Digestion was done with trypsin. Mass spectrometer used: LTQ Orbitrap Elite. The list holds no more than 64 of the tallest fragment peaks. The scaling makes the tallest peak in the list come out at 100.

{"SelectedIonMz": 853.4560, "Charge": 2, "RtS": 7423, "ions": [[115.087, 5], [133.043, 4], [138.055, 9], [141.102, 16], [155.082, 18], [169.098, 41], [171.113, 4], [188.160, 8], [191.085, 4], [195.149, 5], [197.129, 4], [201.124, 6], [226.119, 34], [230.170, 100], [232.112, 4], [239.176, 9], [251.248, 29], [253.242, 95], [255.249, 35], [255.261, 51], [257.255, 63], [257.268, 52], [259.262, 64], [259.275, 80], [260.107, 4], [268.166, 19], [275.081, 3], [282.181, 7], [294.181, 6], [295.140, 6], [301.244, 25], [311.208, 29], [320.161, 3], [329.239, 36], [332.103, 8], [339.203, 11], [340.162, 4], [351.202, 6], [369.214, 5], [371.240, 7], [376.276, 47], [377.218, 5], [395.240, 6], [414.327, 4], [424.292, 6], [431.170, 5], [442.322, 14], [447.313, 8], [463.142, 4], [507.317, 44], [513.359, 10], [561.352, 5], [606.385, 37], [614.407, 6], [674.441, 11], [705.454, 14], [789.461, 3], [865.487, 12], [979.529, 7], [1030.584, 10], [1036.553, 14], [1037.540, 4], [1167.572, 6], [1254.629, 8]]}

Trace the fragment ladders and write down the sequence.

A neutral mass of 1704.897 Da follows from the precursor at m/z 853.4560 with charge 2+.

y ladder from the C-terminus, baseline water + proton = 19.018:
y1 376.276: +357.258 = K(+229.16)
y2 507.317: +131.041 = M
y3 606.385: +99.068 = V
y4 705.454: +99.069 = V
y5 865.487: +160.033 = C(+57.02)
y6 979.529: +114.042 = N
y7 1036.553: +57.024 = G
y9 1254.629: +218.076 = a gap that may be A + M(+15.99), or M + S (this step gives no order)
Spacing between the final y ion and MH+: 451.28 = an unresolved gap

b series from the N-terminal end, starting value H+ (1.007):
b2 171.113: +170.106 = a gap that may be A + V, or G + L/I (this step gives no order)
b3 268.166: +97.053 = P
b4 339.203: +71.037 = A

Between the cleavages of b 339.203 and y 1254.629, by the precursor mass: 113.08 = L/I

That gives [170.106 Da]PAL[218.076 Da]GNC(cam)VVMK(tmt); these steps do not settle the rest. I and L are not distinguished.

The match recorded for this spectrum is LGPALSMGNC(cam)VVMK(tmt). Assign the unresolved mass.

170.106 Da is LG, whose residues add up to 170.106.
218.076 Da is SM, whose residues add up to 218.073.
Calculated mass 1704.893 Da; observed 1704.897 Da.

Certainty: almost certain
Peak assignments: 376.276: y1 | 507.317: y2 | 606.385: y3 | 705.454: y4 | 865.487: y5 | 979.529: y6 | 1036.553: y7 | 1254.629: y9 | 171.113: b2 | 268.166: b3 | 339.203: b4 | 311.208: a4 | 133.043: imm(C(cam)) | 230.170: intact tag